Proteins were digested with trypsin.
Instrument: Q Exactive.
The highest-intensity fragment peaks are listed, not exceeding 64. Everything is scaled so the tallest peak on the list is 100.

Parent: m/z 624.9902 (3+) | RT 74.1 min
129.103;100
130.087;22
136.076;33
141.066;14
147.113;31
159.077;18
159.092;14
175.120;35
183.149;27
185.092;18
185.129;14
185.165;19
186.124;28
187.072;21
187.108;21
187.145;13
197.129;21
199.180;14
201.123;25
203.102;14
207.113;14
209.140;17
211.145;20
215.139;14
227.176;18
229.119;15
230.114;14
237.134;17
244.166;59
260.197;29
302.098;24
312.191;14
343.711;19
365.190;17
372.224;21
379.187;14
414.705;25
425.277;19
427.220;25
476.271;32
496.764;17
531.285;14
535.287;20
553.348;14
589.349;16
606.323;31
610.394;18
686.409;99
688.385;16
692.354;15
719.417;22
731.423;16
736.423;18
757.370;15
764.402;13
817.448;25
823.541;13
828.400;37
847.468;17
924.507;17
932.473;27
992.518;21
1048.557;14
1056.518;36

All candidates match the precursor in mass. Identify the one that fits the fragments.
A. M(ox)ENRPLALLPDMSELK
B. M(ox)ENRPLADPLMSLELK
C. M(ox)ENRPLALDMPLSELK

The answer is C. Matched b and y ion counts: 8 for A, 7 for B and 13 for C.

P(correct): 99%
Peak labels:
mz,ion
129.103,y1-H2O
130.087,y1-NH3
147.113,y1
260.197,y2
343.711,y6(2+)
379.187,b6(2+)
414.705,b7(2+)
427.220,internal PLSE
476.271,y4
589.349,y5
686.409,y6
757.370,b6
764.402,b7-CH4SO
817.448,y7
828.400,b7
932.473,y8
992.518,b9-CH4SO
1056.518,b9
Probably mixed in: GKPTLIIVTTQIAYGAPK (3+, m/z 624.37): b2 186.124, y2 244.166, y4 372.224, y5 535.287, y6 606.323, b6 610.394, y8 847.468